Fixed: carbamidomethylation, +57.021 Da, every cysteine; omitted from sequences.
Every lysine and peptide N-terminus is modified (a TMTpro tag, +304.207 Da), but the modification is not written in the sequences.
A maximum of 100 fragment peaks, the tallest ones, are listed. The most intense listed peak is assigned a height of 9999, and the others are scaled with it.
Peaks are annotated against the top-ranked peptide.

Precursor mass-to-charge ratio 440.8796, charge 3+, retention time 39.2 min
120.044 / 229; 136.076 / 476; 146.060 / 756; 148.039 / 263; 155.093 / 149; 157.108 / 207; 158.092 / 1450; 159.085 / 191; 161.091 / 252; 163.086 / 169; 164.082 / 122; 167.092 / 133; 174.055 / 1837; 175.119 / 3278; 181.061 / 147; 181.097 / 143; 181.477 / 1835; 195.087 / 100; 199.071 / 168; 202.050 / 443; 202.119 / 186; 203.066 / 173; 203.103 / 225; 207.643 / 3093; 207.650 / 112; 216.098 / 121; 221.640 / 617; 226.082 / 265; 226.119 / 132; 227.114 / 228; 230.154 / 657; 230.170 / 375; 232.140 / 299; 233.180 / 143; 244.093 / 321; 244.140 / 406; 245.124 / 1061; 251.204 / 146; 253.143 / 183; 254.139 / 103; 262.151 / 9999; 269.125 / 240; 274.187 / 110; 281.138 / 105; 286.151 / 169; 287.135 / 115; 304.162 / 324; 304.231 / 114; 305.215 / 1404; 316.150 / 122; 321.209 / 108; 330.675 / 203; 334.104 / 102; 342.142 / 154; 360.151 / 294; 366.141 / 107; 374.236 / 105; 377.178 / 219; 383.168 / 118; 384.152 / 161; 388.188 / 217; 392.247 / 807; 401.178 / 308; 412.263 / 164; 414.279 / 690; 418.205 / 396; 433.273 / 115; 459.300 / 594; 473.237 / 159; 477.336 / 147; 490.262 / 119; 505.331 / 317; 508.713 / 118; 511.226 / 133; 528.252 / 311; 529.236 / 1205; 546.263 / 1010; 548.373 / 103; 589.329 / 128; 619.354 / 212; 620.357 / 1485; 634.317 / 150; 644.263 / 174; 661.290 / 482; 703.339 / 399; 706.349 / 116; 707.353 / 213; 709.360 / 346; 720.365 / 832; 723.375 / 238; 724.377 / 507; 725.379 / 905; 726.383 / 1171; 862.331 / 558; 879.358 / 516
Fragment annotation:
  175.119 y1 +R
  304.162 y2 +E
  418.205 y3 +N
  546.263 y4 +Q
  661.290 y5 +D
  879.358 y6 +W[+31.9898]
  221.640 b1^2 +H
  330.675 b2^2 +W[+31.9898]
  388.188 b3^2 +D
  157.108 y1-H2O
  158.092 y1-NH3
  286.151 y2-H2O
  287.135 y2-NH3
  401.178 y3-NH3
  528.252 y4-H2O
  529.236 y4-NH3
  644.263 y5-NH3
  862.331 y6-NH3
  414.279 a1
  305.215 cleaved tag
Interpretation: HW[+31.9898]DQNER
Probability: 90%
Modified residues: dioxidation on W2; Elemental formula: C49[13C]7H82N16[15N]2O19; Precursor mass error: -0.7 ppm; Matched intensity: 27%; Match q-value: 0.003; Order not fixed by the main ion series: none

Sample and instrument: Species listed for the study: Homo sapiens and Mus musculus. Sample details: run type: fraction series; material: hippocampus; tmt channels: wild type and Crbn knockout mice (4 each); fraction: 14. Proteins were subjected to digestion with trypsin. These are HCD spectra acquired on Orbitrap Eclipse.